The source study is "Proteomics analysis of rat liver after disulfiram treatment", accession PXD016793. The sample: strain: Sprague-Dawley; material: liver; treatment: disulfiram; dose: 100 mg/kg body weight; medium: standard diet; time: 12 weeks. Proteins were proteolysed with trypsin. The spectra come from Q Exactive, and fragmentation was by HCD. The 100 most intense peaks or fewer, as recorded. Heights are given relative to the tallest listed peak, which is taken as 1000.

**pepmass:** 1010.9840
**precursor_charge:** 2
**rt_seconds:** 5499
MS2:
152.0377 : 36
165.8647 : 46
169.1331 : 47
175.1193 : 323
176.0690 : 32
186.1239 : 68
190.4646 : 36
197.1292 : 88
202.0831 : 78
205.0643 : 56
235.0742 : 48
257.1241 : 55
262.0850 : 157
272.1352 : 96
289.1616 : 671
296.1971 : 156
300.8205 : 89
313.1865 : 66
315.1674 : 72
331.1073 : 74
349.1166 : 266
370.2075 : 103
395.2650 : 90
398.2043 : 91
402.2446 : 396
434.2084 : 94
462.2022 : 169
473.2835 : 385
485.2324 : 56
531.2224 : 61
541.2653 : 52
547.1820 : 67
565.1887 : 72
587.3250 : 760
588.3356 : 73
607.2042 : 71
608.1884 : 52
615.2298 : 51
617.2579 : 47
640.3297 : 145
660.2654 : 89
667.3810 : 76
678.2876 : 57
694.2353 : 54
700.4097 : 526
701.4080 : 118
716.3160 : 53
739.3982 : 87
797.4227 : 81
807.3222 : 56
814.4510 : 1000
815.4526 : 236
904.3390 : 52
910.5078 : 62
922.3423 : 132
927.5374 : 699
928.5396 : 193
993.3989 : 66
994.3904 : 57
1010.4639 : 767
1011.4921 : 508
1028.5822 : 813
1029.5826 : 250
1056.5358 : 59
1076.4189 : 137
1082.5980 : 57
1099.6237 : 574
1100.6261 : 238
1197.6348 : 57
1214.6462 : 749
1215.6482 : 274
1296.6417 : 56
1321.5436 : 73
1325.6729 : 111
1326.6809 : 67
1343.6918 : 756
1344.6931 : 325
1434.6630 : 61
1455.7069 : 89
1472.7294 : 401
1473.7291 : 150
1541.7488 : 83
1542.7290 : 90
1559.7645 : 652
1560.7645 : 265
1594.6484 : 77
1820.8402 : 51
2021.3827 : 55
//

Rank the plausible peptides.
LSGGM[Oxidation]SEEDATLNLNAINR - almost certain, 99%

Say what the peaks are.
y7 (814.4510); y9 (1028.5822); y5 (587.3250); y12 (1343.6918); y11 (1214.6462); y8 (927.5374); y2 (289.1616); y14 (1559.7645); y10 (1099.6237); y6 (700.4097); y13 (1472.7294); y3 (402.2446); y4 (473.2835); y12 iso1 (1344.6931); y1 (175.1193); y11 iso1 (1215.6482); int SGGM[Oxidation] (349.1166); y14 iso1 (1560.7645); y9 iso1 (1029.5826); y10 iso1 (1100.6261); y7 iso1 (815.4526); y8 iso1 (928.5396); b5 (462.2022); int GGM[Oxidation] (262.0850); y13 iso1 (1473.7291); b11-H2O (1076.4189); b9 (922.3423); y6 iso1 (701.4080); y12-H2O (1325.6729); y2-NH3 (272.1352); a5 (434.2084); b5-CH4SO (398.2043); y14-NH3 (1542.7290); b7-H2O (660.2654); y13-NH3 (1455.7069); y14-H2O (1541.7488); y7-NH3 (797.4227); int SGG (202.0831); b13 (1321.5436); b4 (315.1674); y12-H2O iso1 (1326.6809); y8-NH3 (910.5078); b6-H2O (531.2224); y10-NH3 (1082.5980); y11-NH3 (1197.6348); b8 (807.3222); int GM[Oxidation] (205.0643); b6-CH4SO (485.2324); b9-H2O (904.3390); y17 (1820.8402); int M[Oxidation]S (235.0742)

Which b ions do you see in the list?
b4, b5, b8, b9 and b13.

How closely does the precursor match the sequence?
Taking 1010.9838 as the calculated m/z, the error equals +0.2 ppm.